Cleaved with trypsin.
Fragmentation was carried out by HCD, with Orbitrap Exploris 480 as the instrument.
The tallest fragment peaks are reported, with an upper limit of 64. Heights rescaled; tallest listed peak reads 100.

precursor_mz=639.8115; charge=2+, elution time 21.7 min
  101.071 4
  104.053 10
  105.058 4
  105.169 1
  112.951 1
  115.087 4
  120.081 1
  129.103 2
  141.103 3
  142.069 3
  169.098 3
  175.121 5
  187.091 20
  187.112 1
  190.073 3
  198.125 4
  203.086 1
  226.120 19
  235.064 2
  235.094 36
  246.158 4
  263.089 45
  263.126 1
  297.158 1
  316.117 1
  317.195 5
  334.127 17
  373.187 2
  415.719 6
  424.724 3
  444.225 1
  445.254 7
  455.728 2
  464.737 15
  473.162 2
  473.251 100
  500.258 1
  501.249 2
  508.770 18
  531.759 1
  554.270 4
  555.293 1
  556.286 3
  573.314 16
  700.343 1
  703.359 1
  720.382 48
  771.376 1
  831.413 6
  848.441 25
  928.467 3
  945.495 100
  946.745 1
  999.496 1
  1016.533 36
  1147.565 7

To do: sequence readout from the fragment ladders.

The precursor, m/z 639.8115 with charge state 2+, has neutral mass 1277.608 Da.

With water plus a proton (19.018) as the starting point, the y ladder from the C-terminus reads:
y1 175.121: +156.103 = R
y2 246.158: +71.037 = A
y3 317.195: +71.037 = A
y4 445.254: +128.059 = Q
y5 573.314: +128.060 = Q
y6 720.382: +147.068 = F
y7 848.441: +128.059 = Q
y8 945.495: +97.054 = P
y9 1016.533: +71.038 = A
y10 1147.565: +131.032 = M
From the last y ion to the whole peptide (MH+): 131.05 = M

b series | from N-terminus | start H+ (1.007):
b2 263.089: +262.082 = a gap consistent with D + F, or D + M(+15.99), or M + M
b3 334.127: +71.038 = A

MMAPQFQQAAR, calculated mass 1277.601 Da, is the peptide that was matched.

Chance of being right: 99%
Peak labels:
mz,ion
101.07,imm Q
104.05,imm M
120.08,imm F
141.10,internal AP-28
169.10,internal AP
175.12,y1
198.13,internal PQ-28
203.09,internal MA
226.12,internal PQ
235.09,a2
246.16,y2
263.09,b2
297.16,internal APQ
316.12,b3-18
317.20,y3
334.13,b3
373.19,internal PQF
424.72,y7^2
444.23,internal APQF
445.25,y4
464.74,y8-17^2
473.25,y8^2
500.26,y9-17^2
501.25,internal PQFQ
508.77,y9^2
556.29,y5-17
573.31,y5
700.34,internal PQFQQA
703.36,y6-17
720.38,y6
831.41,y7-17
848.44,y7
928.47,y8-17
945.50,y8
999.50,y9-17
1016.53,y9
1147.57,y10